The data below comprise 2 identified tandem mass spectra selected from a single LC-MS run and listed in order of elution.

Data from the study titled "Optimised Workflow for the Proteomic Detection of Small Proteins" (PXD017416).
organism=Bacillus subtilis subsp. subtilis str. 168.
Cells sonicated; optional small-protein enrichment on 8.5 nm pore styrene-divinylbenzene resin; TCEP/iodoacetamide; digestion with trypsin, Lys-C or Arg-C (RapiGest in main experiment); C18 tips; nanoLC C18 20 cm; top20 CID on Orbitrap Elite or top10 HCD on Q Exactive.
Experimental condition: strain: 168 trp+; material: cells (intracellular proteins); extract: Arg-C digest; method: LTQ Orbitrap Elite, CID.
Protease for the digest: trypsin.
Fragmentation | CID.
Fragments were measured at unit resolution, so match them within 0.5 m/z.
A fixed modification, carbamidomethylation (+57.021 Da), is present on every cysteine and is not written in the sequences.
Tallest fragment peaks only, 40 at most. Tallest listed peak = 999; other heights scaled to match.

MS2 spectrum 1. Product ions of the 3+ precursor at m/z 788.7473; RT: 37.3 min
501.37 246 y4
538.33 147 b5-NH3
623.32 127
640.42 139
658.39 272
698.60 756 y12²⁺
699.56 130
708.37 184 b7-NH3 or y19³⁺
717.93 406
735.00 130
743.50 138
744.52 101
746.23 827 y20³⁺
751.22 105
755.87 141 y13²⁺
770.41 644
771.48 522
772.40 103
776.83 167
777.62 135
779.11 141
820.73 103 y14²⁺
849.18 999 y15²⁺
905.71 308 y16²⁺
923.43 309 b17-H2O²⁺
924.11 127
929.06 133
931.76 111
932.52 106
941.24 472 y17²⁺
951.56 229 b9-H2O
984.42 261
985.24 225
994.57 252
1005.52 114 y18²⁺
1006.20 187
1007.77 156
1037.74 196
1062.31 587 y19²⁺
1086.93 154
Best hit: QILEAIGEDPNREGLLDTPKR (0.90)
Theoretical neutral mass: 2363.2445 Da
Error: -10.3 ppm
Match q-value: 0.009

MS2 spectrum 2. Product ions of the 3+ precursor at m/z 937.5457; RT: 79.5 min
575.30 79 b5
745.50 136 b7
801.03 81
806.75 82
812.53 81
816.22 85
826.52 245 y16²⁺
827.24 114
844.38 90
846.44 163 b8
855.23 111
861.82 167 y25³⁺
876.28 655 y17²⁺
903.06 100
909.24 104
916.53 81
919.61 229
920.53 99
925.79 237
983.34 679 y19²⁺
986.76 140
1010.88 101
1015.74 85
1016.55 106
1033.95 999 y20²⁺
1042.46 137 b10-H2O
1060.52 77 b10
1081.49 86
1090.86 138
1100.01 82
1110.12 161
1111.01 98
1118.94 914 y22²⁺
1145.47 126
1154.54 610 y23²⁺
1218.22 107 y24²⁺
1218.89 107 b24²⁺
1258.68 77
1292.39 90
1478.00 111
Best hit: DLFQAGLTTIVPIIGGGERLGTLILSR (0.90)
Theoretical neutral mass: 2809.6066 Da
Error: +3.1 ppm
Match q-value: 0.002